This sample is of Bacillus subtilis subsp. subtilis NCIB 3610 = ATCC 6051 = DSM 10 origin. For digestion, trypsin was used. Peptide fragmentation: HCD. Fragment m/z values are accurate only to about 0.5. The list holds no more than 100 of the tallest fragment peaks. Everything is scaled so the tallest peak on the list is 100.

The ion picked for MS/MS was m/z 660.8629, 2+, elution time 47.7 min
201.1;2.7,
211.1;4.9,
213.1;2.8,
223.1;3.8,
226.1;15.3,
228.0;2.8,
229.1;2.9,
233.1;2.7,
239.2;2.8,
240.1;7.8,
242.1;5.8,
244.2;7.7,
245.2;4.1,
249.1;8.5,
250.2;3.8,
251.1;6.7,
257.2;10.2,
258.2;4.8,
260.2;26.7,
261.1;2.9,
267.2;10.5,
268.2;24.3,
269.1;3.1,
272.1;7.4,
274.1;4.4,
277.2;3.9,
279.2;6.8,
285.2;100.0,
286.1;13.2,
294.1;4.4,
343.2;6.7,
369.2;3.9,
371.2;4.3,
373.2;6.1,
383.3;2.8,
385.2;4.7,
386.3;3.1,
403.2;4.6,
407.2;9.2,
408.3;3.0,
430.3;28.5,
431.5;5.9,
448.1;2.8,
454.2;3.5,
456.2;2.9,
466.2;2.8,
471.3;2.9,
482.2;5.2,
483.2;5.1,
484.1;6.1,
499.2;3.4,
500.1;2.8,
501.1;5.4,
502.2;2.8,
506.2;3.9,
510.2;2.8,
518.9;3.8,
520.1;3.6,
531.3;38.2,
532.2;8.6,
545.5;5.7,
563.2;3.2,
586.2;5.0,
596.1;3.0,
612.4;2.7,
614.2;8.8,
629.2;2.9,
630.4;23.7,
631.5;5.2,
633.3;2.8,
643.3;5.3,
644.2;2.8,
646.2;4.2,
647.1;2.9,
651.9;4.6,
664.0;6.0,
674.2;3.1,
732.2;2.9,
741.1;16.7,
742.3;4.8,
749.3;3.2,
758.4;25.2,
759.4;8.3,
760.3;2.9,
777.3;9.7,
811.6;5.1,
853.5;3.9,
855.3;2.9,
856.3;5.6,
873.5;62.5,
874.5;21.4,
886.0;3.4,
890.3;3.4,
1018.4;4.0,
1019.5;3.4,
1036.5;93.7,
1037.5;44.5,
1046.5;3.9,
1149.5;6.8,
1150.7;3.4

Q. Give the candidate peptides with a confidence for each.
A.
1) NGLYDQVTGILK: 0.99

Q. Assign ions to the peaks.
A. 260.2: y2, 373.2: y3, 430.3: y4, 531.3: y5, 630.4: y6, 758.4: y7, 873.5: y8, 1036.5: y9, 1149.5: y10, 285.2: b3, 448.1: b4, 563.2: b5, 242.1: y2-H2O, 612.4: y6-H2O, 267.2: b3-H2O, 268.2: b3-NH3, 257.2: a3, 532.2: y5 13C, 631.5: y6 13C, 759.4: y7 13C, 874.5: y8 13C, 1037.5: y9 13C, 1150.7: y10 13C

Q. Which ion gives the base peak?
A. m/z 285.2 corresponds to b3, i.e. the first 3 residues (NGL), charge 1+.

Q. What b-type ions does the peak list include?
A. b3, b4 and b5.